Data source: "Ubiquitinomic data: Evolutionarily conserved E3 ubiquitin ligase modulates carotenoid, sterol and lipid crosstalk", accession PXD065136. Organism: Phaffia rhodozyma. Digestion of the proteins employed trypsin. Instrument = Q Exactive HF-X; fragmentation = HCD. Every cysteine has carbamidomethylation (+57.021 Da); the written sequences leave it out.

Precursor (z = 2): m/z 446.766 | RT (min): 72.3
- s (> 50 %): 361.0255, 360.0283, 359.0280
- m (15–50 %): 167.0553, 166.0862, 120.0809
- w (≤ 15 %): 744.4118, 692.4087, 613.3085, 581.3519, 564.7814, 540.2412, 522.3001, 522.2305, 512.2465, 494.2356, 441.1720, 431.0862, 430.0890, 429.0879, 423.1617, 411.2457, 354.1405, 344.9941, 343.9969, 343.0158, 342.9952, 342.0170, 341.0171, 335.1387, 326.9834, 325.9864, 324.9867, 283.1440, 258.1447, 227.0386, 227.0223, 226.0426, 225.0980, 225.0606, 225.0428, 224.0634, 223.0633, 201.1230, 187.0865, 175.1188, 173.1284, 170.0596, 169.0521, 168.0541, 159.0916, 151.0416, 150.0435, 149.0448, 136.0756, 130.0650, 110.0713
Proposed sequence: SLGLLAYR [0.90]
Mods: none | Formula: C41H69N11O11 | Matched intensity: 5% | Bond coverage: 4 of 7 | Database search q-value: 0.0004 | Protein: Glycerol-3-phosphate o-acyltransferase (A0A0F7SPP9) | Neutral mass: 891.517 Da | Stretches of unproven order: S1-L2, L5-Y7
Peak labels:
  175.1188 y1+
  522.3001 y4+
  692.4087 y6+
  201.1230 b2+
  258.1447 b3+
  173.1284 a2+
  136.0756 imm. Y